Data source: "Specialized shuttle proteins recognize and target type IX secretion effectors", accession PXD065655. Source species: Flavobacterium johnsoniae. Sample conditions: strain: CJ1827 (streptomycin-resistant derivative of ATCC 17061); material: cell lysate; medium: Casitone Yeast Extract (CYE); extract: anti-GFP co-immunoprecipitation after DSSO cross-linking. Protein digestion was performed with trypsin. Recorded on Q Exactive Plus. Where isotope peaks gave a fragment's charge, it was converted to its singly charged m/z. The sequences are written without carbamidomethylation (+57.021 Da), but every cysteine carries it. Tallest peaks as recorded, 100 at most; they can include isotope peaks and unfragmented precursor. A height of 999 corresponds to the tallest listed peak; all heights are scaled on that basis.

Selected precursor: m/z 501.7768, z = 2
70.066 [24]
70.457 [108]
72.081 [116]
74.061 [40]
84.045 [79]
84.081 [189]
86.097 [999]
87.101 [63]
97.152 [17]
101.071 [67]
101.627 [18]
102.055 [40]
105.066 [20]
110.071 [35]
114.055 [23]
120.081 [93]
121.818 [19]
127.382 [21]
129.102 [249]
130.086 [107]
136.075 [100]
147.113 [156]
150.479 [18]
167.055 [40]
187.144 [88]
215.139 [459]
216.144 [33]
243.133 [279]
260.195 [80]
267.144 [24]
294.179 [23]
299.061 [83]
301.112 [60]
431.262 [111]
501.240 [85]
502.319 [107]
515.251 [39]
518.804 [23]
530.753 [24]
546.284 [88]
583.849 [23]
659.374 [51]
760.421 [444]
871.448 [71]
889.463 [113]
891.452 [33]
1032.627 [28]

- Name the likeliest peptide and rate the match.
  IETIDNAVK (very high, 99%)

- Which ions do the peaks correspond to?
  imm(V) 72.081, imm(T) 74.061, imm(E-H2O) 84.045, imm(K-NH3) 84.081, imm(L/I) 86.097, imm(L/I) isotope 87.101, imm(E) 102.055, y(1)-H2O 129.102, y(1)-NH3 130.086, y(1) 147.113, a(2) 215.139, a(2) isotope 216.144, b(2) 243.133, int(DNA) 301.112, y(4) 431.262, y(5) 546.284, y(6) 659.374, y(7) 760.421, y(8)-H2O 871.448, y(8) 889.463